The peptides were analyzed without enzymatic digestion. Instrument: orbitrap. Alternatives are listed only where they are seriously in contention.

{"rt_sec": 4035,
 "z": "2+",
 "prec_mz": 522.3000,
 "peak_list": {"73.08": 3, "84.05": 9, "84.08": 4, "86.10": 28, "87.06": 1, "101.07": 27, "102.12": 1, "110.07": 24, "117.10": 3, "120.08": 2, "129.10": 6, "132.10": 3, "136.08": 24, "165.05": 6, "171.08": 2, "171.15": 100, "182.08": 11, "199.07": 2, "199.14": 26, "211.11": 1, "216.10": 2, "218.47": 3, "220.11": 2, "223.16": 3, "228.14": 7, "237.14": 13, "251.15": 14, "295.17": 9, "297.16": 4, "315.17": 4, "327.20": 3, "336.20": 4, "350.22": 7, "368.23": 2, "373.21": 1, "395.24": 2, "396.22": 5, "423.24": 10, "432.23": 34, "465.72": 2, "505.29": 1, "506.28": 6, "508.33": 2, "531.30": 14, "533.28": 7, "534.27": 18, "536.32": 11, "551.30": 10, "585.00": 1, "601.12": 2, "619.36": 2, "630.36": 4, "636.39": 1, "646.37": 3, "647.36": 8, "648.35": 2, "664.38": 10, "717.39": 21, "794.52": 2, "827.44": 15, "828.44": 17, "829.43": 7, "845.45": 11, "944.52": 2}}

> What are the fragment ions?
182.08,y1
295.17,y2
432.23,y3
531.30,y4
630.36,y5
717.39,y6
845.45,y7
423.24,y7++
944.52,y8
199.14,b2
327.20,b3
827.44,y7-H2O
828.44,y7-NH3
396.22,b4-H2O
171.15,a2
216.10,internal-QS
223.16,internal-HL-CO
228.14,internal-VQ
237.14,internal-VH
251.15,internal-HL
297.16,internal-VQS-H2O
315.17,internal-VQS
336.20,internal-VVH
350.22,internal-VHL
84.05,imm. Q-NH3
86.10,imm. L/I
101.07,imm. Q
110.07,imm. H
136.08,imm. Y

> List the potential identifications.
VVQSVVHLY
Est. probability: 0.99

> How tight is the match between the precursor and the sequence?
theoretical_mz=522.2978; error=+4.1 ppm.

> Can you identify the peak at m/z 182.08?
That peak, m/z 182.08, is y1: the last residue (Y), charge 1+.

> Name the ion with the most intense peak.
The peak at m/z 171.15 is a2: the first 2 residues (VV), charge 1+, minus CO.